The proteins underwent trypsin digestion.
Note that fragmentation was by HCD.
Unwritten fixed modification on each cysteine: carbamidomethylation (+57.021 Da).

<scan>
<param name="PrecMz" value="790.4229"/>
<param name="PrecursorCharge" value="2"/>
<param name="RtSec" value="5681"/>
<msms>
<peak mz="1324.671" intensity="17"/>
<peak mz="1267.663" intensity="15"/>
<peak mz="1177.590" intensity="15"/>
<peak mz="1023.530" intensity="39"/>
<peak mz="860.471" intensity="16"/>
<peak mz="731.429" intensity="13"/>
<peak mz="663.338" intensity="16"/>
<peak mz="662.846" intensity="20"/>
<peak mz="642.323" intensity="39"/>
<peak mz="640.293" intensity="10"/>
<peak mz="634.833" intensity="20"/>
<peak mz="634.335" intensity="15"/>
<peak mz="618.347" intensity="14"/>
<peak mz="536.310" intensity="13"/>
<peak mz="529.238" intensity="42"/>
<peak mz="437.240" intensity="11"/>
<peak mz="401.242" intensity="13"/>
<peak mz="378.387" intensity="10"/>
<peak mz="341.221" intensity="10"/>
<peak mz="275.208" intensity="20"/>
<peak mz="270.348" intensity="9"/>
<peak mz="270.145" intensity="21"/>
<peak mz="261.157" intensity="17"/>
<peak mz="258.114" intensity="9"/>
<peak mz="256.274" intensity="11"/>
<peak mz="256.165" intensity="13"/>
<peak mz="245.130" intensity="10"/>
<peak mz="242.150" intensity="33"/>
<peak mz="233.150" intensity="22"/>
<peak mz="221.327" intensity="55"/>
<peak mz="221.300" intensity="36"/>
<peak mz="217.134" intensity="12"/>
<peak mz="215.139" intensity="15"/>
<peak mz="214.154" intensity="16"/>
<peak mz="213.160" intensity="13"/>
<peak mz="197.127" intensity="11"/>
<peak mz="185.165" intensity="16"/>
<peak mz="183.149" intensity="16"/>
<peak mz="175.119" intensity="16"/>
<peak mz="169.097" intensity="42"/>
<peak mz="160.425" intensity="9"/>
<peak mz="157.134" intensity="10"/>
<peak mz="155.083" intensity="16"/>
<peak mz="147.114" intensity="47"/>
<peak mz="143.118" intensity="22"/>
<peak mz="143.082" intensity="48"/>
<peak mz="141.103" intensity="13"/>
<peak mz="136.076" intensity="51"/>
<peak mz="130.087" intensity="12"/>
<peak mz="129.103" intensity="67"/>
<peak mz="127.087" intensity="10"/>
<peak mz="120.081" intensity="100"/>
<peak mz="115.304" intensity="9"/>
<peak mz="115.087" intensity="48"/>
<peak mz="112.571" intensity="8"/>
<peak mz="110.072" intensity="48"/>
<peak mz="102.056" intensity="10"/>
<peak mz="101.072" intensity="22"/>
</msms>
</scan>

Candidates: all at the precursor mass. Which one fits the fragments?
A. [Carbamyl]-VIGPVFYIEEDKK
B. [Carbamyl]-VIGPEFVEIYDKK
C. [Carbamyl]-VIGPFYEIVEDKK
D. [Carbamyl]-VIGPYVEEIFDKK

Answer C: [Carbamyl]-VIGPFYEIVEDKK. The counts of b and y ions that match are 8 for A, 8 for B, 12 for C and 8 for D.

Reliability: 99%
Annotation:
- y1, 147.114
- y2, 275.208
- y5, 618.347
- y6, 731.429
- y7, 860.471
- y8, 1023.530
- y10, 1267.663
- y10++, 634.335
- y11, 1324.671
- y11++, 662.846
- b1, 143.082
- b2, 256.165
- y1-H2O, 129.103
- y1-NH3, 130.087
- a1, 115.087
- immonium E, 102.056
- immonium F, 120.081
- immonium Y, 136.076
- y10++ isotope, 634.833